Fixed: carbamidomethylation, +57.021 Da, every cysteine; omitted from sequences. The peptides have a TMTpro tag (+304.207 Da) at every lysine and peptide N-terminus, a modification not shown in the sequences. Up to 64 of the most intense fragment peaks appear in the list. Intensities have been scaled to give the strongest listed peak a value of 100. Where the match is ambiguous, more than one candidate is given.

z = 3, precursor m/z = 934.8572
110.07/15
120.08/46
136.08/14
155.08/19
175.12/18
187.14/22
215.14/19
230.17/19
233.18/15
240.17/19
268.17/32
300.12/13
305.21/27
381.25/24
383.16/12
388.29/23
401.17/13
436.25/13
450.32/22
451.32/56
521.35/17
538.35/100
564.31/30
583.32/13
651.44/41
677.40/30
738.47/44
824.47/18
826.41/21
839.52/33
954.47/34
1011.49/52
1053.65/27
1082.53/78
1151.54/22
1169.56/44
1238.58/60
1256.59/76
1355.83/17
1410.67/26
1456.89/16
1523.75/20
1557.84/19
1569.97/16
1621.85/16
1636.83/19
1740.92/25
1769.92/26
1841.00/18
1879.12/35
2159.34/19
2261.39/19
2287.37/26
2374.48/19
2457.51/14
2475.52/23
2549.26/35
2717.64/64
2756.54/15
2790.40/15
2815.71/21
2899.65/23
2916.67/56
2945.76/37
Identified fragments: 120.08 [imm. F], 155.08 [int PG], 187.14 [int LT-28], 215.14 [int LT], 268.17 [int PGI], 305.21 [whole tag], 381.25 [int PGIL], 451.32 [y(1)], 538.35 [y(2)], 583.32 [b(2)], 651.44 [y(3)], 738.47 [y(4)], 826.41 [b(4)], 839.52 [y(5)], 954.47 [b(5)], 1011.49 [b(6)], 1053.65 [y(7)], 1082.53 [b(7)], 1151.54 [b(8)-18], 1169.56 [b(8)], 1238.58 [b(9)-18], 1256.59 [b(9)], 1410.67 [b(11)], 1523.75 [b(12)], 1636.83 [b(13)]
Match: FMENQGASSPGILILTTSLSK
Probability correct: 98%
Precursor error: +0.1 ppm | Intensity explained: 52% | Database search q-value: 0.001 | Neutral mass: 2801.550 Da

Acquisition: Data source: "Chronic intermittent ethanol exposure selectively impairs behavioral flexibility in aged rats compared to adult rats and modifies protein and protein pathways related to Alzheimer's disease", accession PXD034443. Species: Rattus norvegicus. Recorded for this sample: material: hippocampus; time: aged (70 weeks old at start); tmt mix: ethanol gavage and water gavage rats; fraction: 18. The protein sample was treated with trypsin for digestion. Tandem mass spectra were obtained on Q Exactive HF.